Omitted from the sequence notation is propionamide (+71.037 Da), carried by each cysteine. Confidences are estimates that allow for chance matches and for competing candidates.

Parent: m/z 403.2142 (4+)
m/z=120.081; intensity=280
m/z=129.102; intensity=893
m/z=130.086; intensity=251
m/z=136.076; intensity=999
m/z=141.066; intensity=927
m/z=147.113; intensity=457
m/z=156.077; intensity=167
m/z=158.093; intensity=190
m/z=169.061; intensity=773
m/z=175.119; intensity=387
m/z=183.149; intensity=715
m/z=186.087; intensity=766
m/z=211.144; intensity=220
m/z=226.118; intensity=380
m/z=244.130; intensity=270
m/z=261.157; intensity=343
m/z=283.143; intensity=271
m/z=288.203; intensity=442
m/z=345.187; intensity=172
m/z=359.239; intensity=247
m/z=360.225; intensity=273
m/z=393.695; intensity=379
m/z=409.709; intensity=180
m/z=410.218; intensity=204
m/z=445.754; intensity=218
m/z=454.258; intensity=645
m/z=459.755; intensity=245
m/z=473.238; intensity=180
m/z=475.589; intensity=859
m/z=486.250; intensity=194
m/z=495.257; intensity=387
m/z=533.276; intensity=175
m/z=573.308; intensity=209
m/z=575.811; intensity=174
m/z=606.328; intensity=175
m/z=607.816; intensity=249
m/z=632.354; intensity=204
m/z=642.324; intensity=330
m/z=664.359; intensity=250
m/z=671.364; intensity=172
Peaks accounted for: 129.10 = y1-H2O, 475.59 = y12+++, 169.06 = b2-NH3, 186.09 = b2, 454.26 = y8-CH4SO++, 147.11 = y1, 261.16 = y2, 360.23 = y3, 283.14 = b3, 244.13 = y2-NH3, 130.09 = y1-NH3, 664.36 = y11++, 607.82 = y10++, 632.35 = y11-CH4SO++, 486.25 = y8++, 158.09 = a2, 606.33 = y5
Leading candidate: ANPIDKHVEVM(+15.99)VNK [firm]
Calculated monoisotopic mass: 1608.8294 Da; Precursor mass error: -1.0 ppm; Matched intensity: 48%; Cleavages seen: 8 of 13; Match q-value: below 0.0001; From protein: Sterol carrier protein 2 (SCP2, A0AAA9TLA7); Protein's organism: Bos taurus; Neutral mass: 1608.828 Da; Order not shown by the fragments: A1-N2, D5-K6, H7-E9, V10-M11

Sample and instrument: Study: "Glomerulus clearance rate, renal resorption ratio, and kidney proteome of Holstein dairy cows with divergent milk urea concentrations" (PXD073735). Organism of origin: Bos taurus. Recorded for this sample: strain: German Holstein; material: kidney cortex and medulla; medium: total mixed ration, 15% crude protein. enzyme=trypsin. Recorded on Q Exactive HF.